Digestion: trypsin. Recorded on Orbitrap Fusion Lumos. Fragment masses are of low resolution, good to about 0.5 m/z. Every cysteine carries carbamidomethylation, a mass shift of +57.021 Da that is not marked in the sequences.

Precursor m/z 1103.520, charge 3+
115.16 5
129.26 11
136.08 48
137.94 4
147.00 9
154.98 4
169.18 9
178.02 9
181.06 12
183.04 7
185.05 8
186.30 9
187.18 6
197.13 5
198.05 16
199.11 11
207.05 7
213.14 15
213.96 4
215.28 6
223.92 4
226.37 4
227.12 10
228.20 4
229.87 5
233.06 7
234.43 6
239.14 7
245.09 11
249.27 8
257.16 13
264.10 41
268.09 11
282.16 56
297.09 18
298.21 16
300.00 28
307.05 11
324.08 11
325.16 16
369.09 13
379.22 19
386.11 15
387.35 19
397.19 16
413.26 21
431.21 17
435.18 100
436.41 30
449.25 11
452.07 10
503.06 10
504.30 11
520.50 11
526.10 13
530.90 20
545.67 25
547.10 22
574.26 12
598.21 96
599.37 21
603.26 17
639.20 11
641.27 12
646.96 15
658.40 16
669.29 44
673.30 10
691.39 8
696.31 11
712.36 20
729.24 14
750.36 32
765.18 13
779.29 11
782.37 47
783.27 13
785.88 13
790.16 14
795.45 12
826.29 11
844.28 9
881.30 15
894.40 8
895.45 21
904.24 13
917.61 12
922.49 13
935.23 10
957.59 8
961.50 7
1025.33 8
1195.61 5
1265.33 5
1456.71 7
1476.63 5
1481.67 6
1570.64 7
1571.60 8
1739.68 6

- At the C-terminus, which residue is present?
  K (lysine).

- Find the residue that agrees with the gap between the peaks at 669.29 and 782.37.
  The residue mass of leucine or isoleucine (L/I) is 113.08, which matches the gap of 113.08.

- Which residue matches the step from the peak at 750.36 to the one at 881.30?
  Subtraction gives 130.94, which matches the residue mass of methionine (M) (131.04).

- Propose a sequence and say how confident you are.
  YM(+15.99)SRPVMSGPGLYDPTTIMNADILAYCQK (highly likely, 90%); else YMSRPVM(+15.99)SGPGLYDPTTIMNADILAYCQK (less likely, 10%)

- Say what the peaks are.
  imm(Y) (136.08); y2^2 (137.94); y1 (147.00); y2-H2O (257.16); y3 (435.18); y4 (598.21); y4 isotope (599.37); b12^2 (646.96); y5 (669.29); b6 (750.36); y6 (782.37); y6 isotope (783.27); b14^2 (785.88); b7 (881.30); y7 (895.45); b9 (1025.33); y10 (1195.61); b14 (1570.64); b14 isotope (1571.60)